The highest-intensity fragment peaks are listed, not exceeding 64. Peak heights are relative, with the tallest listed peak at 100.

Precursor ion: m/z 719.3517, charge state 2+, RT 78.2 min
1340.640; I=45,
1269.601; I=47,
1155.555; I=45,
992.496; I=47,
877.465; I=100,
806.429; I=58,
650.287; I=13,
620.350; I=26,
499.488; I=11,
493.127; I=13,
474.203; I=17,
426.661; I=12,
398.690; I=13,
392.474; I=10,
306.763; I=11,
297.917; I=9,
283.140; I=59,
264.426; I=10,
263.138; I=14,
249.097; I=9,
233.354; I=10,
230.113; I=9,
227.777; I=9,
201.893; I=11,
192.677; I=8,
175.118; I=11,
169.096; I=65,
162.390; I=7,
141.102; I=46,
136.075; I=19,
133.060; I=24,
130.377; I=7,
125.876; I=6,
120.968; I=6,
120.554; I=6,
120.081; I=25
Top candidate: PANYDAWFNAIR [99%]
Modified residues: none
Molecular formula: C67H92N18O18
Intensity explained: 71%
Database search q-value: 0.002
Protein: Peptidase C14 (THSYN_00750, A0A2K8U2I8)
Protein positions: 225-236
Order not shown by the fragments: F8-I11
Labelled peaks: 120.081: imm(F) | 136.075: imm(Y) | 141.102: a2+ | 169.096: b2+ | 175.118: y1+ | 283.140: b3+ | 620.350: y5+ | 806.429: y6+ | 877.465: y7+ | 992.496: y8+ | 1155.555: y9+ | 1269.601: y10+ | 1340.640: y11+

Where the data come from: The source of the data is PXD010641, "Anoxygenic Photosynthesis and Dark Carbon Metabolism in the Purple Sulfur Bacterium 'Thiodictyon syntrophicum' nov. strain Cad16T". The analysed material came from Candidatus Thiodictyon syntrophicum str. Cad16. Purple sulfur bacterium str. Cad16T cultures were incubated in dialysis bags in the Lake Cadagno chemocline for three months. Samples were taken during day (light) and night (dark) to compare the proteome by label-free quantitative proteomics. Conditions of this sample: strain: Cad16T; genome: GCA_002813775.1; material: cells from in situ dialysis bag culture; medium: autotrophic Pfennig's medium II; setting: Lake Cadagno chemocline, in situ. Digested with trypsin. The measurements used Q Exactive as the mass spectrometer and HCD for fragmentation.